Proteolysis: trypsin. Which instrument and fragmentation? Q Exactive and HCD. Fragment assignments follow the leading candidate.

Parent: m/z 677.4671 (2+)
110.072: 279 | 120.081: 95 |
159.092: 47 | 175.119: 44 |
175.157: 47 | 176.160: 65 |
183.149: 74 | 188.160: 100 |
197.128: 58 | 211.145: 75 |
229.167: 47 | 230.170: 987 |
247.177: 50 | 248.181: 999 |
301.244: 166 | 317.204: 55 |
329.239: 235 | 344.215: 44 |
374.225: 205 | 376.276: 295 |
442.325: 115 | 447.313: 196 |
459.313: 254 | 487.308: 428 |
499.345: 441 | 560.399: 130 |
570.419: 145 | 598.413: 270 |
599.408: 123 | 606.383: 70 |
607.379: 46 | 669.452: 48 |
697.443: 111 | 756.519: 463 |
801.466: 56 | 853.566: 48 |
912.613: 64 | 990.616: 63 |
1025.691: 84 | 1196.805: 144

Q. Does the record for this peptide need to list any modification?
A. Yes. The peptide carries the following: a TMT 6/10/11-plex tag on the N-terminus and a TMT 6/10/11-plex tag on K9.

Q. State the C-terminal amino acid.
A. Lysine [K].

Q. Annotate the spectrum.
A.
230.170	intact tag
756.519	y5
499.345	b3
376.276	y1
598.413	b4
329.239	b1
447.313	y2
301.244	a1
570.419	a4
560.399	y3
442.325	b2
1025.691	y8
912.613	y7

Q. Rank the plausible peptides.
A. [TMT6plex]-VLGVPVIAK[TMT6plex] [99%]